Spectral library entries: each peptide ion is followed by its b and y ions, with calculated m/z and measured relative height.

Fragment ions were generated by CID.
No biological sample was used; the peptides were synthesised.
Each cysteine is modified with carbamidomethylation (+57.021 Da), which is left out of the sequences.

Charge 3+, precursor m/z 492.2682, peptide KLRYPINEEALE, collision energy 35
BEGIN PEAKS
148.060  3.9 (y1)
242.186  0.1 (b2)
261.145  1.6 (y2)
281.179  0.1 (b4^2)
332.182  0.2 (y3)
386.247  0.1 (b6^2)
398.287  0.1 (b3)
443.269  2.3 (b7^2)
461.224  0.1 (y4)
507.790  0.1 (b8^2)
561.351  0.2 (b4)
572.311  1.3 (b9^2)
590.267  0.1 (y5)
607.830  11.9 (b10^2)
617.309  0.1 (y10^2)
658.404  0.1 (b5)
664.372  100.0 (b11^2)
704.310  0.1 (y6)
817.394  0.1 (y7)
885.531  0.1 (b7)
END PEAKS

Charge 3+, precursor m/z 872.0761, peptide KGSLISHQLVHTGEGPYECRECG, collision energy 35
BEGIN PEAKS
250.166  0.4 (b5^2)
261.110  0.5 (y4^2)
273.156  2.9 (b3)
341.126  1.5 (y5^2)
362.211  0.5 (b7^2)
365.113  0.5 (y3)
386.240  6.9 (b4)
426.240  11.0 (b8^2)
487.179  3.9 (y7^2)
499.324  13.7 (b5)
521.214  7.7 (y4)
532.317  12.7 (b10^2)
564.216  7.1 (y9^2)
586.356  22.8 (b6)
600.846  52.1 (b11^2)
651.370  32.8 (b12^2)
657.248  8.5 (y11^2)
679.881  26.5 (b13^2)
681.244  46.4 (y5)
707.772  15.3 (y12^2)
723.415  71.9 (b7)
744.402  100.0 (b14^2)
772.913  46.4 (b15^2)
776.301  71.7 (y13^2)
810.287  27.8 (y6)
821.439  22.0 (b16^2)
851.473  35.5 (b8)
882.377  4.5 (y15^2)
902.971  10.5 (b17^2)
946.407  12.4 (y16^2)
964.557  29.0 (b9)
967.492  26.3 (b18^2)
973.350  9.9 (y7)
1014.936  12.6 (y17^2)
1047.507  11.0 (b19^2)
1063.626  62.9 (b10)
1070.403  50.4 (y8)
1125.558  0.7 (b20^2)
1127.424  82.5 (y9)
1171.536  15.8 (y20^2)
1190.079  8.9 (b21^2)
1200.685  15.3 (b11)
1243.563  34.1 (y22^2)
1256.467  14.8 (y10)
1301.732  1.7 (b12)
1313.489  49.1 (y11)
1358.754  3.4 (b13)
1414.536  24.8 (y12)
1487.797  2.2 (b14)
1544.818  0.9 (b15)
1551.595  18.9 (y13)
1650.664  2.2 (y14)
END PEAKS

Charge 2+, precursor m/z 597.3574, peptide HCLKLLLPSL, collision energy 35
BEGIN PEAKS
219.134  6.4 (y2)
298.097  14.1 (b2)
316.187  57.6 (y3)
383.226  1.9 (b6^2)
392.271  1.4 (y7^2)
411.181  6.4 (b3)
429.271  15.7 (y4)
439.768  5.0 (b7^2)
448.813  2.0 (y8^2)
488.294  12.4 (b8^2)
539.276  5.1 (b4)
542.355  3.0 (y5)
652.360  2.9 (b5)
655.439  1.4 (y6)
765.444  19.1 (b6)
783.534  5.3 (y7)
878.528  100.0 (b7)
896.618  13.1 (y8)
975.581  0.9 (b8)
1056.649  9.2 (y9)
1062.613  3.8 (b9)
END PEAKS

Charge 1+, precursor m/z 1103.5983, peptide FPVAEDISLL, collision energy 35
BEGIN PEAKS
344.197  2.1 (b3)
415.234  5.1 (b4)
445.302  1.8 (y4)
544.277  12.0 (b5)
560.329  0.4 (y5)
659.304  41.5 (b6)
689.372  3.5 (y6)
760.409  6.4 (y7)
772.388  52.1 (b7)
859.420  33.5 (b8)
859.477  33.5 (y8)
956.530  0.6 (y9)
972.504  100.0 (b9)
END PEAKS

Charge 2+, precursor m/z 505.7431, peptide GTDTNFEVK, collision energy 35
BEGIN PEAKS
147.113  5.9 (y1)
159.076  13.9 (b2)
246.181  22.0 (y2)
274.103  5.0 (b3)
318.671  0.6 (y5^2)
369.195  2.6 (y6^2)
375.151  30.9 (b4)
375.224  30.9 (y3)
426.709  20.9 (y7^2)
477.232  10.3 (y8^2)
489.194  10.1 (b5)
522.292  26.0 (y4)
636.262  36.2 (b6)
636.335  36.2 (y5)
737.383  36.4 (y6)
765.305  12.2 (b7)
852.410  100.0 (y7)
864.373  28.2 (b8)
953.457  0.1 (y8)
END PEAKS

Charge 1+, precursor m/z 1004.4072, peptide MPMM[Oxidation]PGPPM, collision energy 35
BEGIN PEAKS
344.164  4.6 (y3)
360.141  58.0 (b3)
401.185  3.9 (y4)
498.238  14.9 (y5)
507.176  3.2 (b4)
604.229  5.3 (b5)
645.273  100.0 (y6)
661.251  0.8 (b6)
758.303  1.2 (b7)
776.314  7.0 (y7)
855.356  36.4 (b8)
873.367  9.7 (y8)
END PEAKS

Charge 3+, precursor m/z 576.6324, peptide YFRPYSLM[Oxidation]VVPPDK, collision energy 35
BEGIN PEAKS
180.100  0.4 (y3^2)
228.626  0.9 (y4^2)
234.124  0.2 (b3^2)
262.140  0.8 (y2)
278.160  1.7 (y5^2)
311.139  3.8 (b2)
327.695  1.1 (y6^2)
359.193  2.6 (y3)
364.182  0.3 (b5^2)
401.212  32.7 (y7^2)
407.698  1.4 (b6^2)
456.245  100.0 (y4)
457.754  9.0 (y8^2)
464.240  22.9 (b7^2)
467.240  7.8 (b3)
501.270  1.9 (y9^2)
537.758  88.3 (b8^2)
555.314  64.3 (y5)
564.293  2.5 (b4)
587.292  28.9 (b9^2)
631.328  6.4 (y11^2)
636.826  92.4 (b10^2)
654.382  49.9 (y6)
685.352  4.3 (b11^2)
709.379  24.9 (y12^2)
727.356  6.8 (b5)
733.879  3.0 (b12^2)
782.913  2.5 (y13^2)
801.417  20.8 (y7)
814.388  14.1 (b6)
914.502  1.5 (y8)
927.472  21.9 (b7)
1001.534  0.2 (y9)
1074.508  5.7 (b8)
1173.576  4.4 (b9)
1272.645  1.5 (b10)
END PEAKS

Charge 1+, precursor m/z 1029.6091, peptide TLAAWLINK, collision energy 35
BEGIN PEAKS
357.213  12.4 (b4)
374.240  17.6 (y3)
487.324  49.8 (y4)
543.293  30.8 (b5)
656.377  100.0 (b6)
673.403  58.5 (y5)
744.440  37.3 (y6)
769.461  54.5 (b7)
815.477  53.6 (y7)
883.504  14.6 (b8)
928.561  3.5 (y8)
END PEAKS

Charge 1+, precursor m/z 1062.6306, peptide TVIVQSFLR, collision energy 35
BEGIN PEAKS
314.207  49.1 (b3)
413.276  100.0 (b4)
435.271  47.0 (y3)
522.303  79.5 (y4)
541.334  48.3 (b5)
628.366  43.7 (b6)
650.362  50.0 (y5)
749.430  67.9 (y6)
775.435  36.8 (b7)
862.515  62.7 (y7)
888.519  31.4 (b8)
961.583  79.2 (y8)
END PEAKS

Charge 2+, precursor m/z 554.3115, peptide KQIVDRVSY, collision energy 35
BEGIN PEAKS
182.081  5.1 (y1)
235.160  0.1 (b4^2)
257.161  6.5 (b2)
269.113  8.5 (y2)
368.182  1.1 (y3)
369.693  1.0 (y6^2)
370.245  11.5 (b3)
420.259  14.9 (b7^2)
426.235  0.6 (y7^2)
463.775  27.2 (b8^2)
469.313  6.1 (b4)
490.264  2.5 (y8^2)
524.283  28.9 (y4)
584.340  13.4 (b5)
639.310  24.7 (y5)
738.378  57.7 (y6)
740.441  3.6 (b6)
839.510  5.9 (b7)
851.462  100.0 (y7)
926.542  2.2 (b8)
979.521  67.7 (y8)
END PEAKS

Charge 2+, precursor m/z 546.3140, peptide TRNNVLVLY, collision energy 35
BEGIN PEAKS
182.081  11.9 (y1)
258.156  0.4 (b2)
293.159  1.2 (b5^2)
295.165  45.6 (y2)
349.701  0.9 (b6^2)
372.199  0.4 (b3)
394.234  6.9 (y3)
399.235  16.4 (b7^2)
455.777  100.0 (b8^2)
486.242  1.0 (b4)
507.318  7.6 (y4)
585.310  10.3 (b5)
606.386  0.6 (y5)
698.394  14.4 (b6)
720.429  0.1 (y6)
797.463  68.6 (b7)
834.472  0.6 (y7)
910.547  21.7 (b8)
END PEAKS

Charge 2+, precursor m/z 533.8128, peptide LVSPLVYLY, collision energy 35
BEGIN PEAKS
182.081  5.5 (y1)
213.160  0.8 (b2)
295.165  4.6 (y2)
300.192  1.4 (b3)
397.245  1.4 (b4)
458.229  65.5 (y3)
510.329  4.3 (b5)
557.297  2.5 (y4)
609.397  100.0 (b6)
670.381  0.7 (y5)
767.434  1.9 (y6)
772.460  5.9 (b7)
854.466  0.3 (y7)
885.544  12.8 (b8)
953.534  0.4 (y8)
END PEAKS

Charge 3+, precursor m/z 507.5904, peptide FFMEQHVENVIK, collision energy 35
BEGIN PEAKS
147.113  0.2 (y1)
180.136  0.1 (y3^2)
237.158  0.1 (y4^2)
260.197  0.3 (y2)
295.144  9.0 (b2)
351.213  0.3 (y6^2)
359.265  0.2 (y3)
410.676  0.3 (b6^2)
419.743  0.7 (y7^2)
426.185  0.6 (b3)
460.210  0.5 (b7^2)
473.308  0.9 (y4)
483.772  3.6 (y8^2)
548.293  2.9 (y9^2)
555.227  0.7 (b4)
581.753  0.5 (b9^2)
602.351  1.4 (y5)
613.814  100.0 (y10^2)
631.287  1.3 (b10^2)
683.286  0.2 (b5)
687.348  19.2 (y11^2)
687.829  19.2 (b11^2)
701.419  1.0 (y6)
820.345  0.2 (b6)
838.478  0.7 (y7)
919.413  0.1 (b7)
966.537  0.2 (y8)
1095.579  0.1 (y9)
1162.499  0.1 (b9)
1261.567  0.1 (b10)
END PEAKS